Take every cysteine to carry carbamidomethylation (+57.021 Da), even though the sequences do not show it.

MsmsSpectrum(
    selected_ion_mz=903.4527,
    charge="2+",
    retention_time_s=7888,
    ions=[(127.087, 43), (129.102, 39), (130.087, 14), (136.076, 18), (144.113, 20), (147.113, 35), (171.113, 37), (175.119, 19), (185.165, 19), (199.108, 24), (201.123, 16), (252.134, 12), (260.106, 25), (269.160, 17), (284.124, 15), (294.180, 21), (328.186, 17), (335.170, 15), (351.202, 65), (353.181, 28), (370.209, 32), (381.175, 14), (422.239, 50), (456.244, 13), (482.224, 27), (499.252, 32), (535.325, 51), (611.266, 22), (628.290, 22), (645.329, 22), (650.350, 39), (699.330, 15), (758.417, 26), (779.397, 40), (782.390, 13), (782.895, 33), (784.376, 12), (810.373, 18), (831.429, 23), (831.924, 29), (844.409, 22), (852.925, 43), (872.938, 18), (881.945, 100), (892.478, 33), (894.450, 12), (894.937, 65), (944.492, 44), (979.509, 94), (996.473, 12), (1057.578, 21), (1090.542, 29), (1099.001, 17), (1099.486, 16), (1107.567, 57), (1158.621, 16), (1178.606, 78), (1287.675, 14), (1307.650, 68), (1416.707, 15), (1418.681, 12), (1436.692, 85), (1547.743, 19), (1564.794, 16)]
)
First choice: [Carbamyl]-TPKEEAQSLEDLAGFK
Assignment confidence: 99%
Modifications: carbamylation on the N-terminus
Chemical formula: C78H124N20O29
Monoisotopic mass: 1804.8843 Da
Mass error: +3.6 ppm
Share of listed intensity explained: 63%
Ion assignments: y1 147.113, y2 294.180, y3 351.202, y4 422.239, y5 535.325, y6 650.350, y7 779.397, y8 892.478, y9 979.509, y10 1107.567, y11 1178.606, y12 1307.650, y13 1436.692, y14 1564.794, y14++ 782.895, y15++ 831.429, b3 370.209, b4 499.252, b5 628.290, b6 699.330, y1-H2O 129.102, y1-NH3 130.087, y10-NH3 1090.542, y12-H2O++ 645.329, y13-H2O 1418.681, y14-NH3 1547.743, b3-NH3 353.181, b4-NH3 482.224, b5-NH3 611.266, p-H2O++ 894.450, p-NH3++ 894.937, internal-SL 201.123, y15++ M+1 831.924

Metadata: The sample is from Homo sapiens. Experimental condition: strain: LoVo. Enzymatic digestion was performed using trypsin. Fragmentation used: HCD.